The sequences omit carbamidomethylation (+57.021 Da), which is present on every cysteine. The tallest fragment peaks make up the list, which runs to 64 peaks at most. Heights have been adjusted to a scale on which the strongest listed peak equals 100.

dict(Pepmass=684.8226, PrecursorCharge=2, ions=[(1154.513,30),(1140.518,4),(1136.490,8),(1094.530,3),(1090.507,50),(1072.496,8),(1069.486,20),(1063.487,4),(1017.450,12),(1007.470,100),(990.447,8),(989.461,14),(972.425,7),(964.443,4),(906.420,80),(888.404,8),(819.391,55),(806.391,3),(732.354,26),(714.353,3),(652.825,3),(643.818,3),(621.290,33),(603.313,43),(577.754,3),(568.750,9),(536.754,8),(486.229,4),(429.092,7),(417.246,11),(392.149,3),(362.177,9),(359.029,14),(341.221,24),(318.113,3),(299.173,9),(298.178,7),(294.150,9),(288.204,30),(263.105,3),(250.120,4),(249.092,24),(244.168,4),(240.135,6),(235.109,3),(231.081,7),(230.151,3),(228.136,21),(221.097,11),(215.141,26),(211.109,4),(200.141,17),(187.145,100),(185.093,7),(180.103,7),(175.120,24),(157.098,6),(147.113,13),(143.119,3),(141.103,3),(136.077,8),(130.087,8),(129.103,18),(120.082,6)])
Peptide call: TLM[Oxidation]TSSEGEEIR
Assignment confidence: confident, 99%
PTMs: oxidation on M3; Intensity explained: 69%
Peak assignments: [(175.120, "y1"), (187.145, "a2"), (215.141, "b2"), (221.097, "int. M[Oxidation]T-CO"), (231.081, "int. M[Oxidation]T-H2O"), (249.092, "int. M[Oxidation]T"), (288.204, "y2"), (298.178, "b3-CH4SO"), (362.177, "b3"), (417.246, "y3"), (568.750, "y10-H2O²⁺"), (577.754, "y10²⁺"), (603.313, "y5"), (652.825, "prec-CH4SO²⁺"), (714.353, "y6-H2O"), (732.354, "y6"), (819.391, "y7"), (888.404, "y8-H2O"), (906.420, "y8"), (989.461, "y9-H2O"), (990.447, "y9-NH3"), (1007.470, "y9"), (1017.450, "b10-CH4SO"), (1090.507, "y10-CH4SO"), (1136.490, "y10-H2O"), (1154.513, "y10")]

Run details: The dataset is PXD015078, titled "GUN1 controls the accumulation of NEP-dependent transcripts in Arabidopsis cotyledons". Sample: Arabidopsis thaliana. The sample: strain: Col-0; genotype: wild type; material: seedlings (cotyledons); treatment: lincomycin; time: 6 days after sowing; extract: soluble protein fraction. The peptides come from proteins digested with trypsin. The data come from Q Exactive.